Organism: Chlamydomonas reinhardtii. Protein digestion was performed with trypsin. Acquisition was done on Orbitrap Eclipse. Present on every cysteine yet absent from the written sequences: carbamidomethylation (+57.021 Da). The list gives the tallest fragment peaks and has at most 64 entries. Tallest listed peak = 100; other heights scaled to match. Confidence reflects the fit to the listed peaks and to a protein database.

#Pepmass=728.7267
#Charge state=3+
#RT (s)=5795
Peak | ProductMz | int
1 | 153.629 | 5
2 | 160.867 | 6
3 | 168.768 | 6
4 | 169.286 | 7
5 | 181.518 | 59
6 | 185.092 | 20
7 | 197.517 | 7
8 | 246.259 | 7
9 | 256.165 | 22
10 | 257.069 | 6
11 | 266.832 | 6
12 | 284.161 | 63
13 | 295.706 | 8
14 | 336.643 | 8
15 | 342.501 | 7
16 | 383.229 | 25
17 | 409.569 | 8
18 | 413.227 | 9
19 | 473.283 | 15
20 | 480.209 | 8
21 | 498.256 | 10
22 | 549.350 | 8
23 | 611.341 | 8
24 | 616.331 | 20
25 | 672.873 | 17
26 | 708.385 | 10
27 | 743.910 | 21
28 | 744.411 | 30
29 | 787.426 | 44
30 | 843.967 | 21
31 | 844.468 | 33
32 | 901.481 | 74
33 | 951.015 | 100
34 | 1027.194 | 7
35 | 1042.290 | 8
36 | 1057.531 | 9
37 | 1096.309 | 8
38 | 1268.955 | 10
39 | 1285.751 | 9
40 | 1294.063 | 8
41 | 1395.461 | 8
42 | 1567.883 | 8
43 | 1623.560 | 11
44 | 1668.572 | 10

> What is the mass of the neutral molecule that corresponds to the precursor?
2183.158 Da; that is (m/z − 1.00728) times 3.

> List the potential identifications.
(+42.01)-AAVVDLSAALAATFRPDANIR [fairly confident, 90%]

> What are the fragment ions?
951.015 (y18(2+)), 901.481 (y17(2+)), 284.161 (b3), 787.426 (y15(2+)), 844.468 (y16(2+) iso1), 744.411 (y14(2+) iso1), 383.229 (b4), 256.165 (a3), 843.967 (y16(2+)), 743.910 (y14(2+)), 616.331 (y11(2+)), 185.092 (b2), 672.873 (y12(2+)), 473.283 (y4), 708.385 (y13(2+)), 498.256 (b5), 611.341 (b6)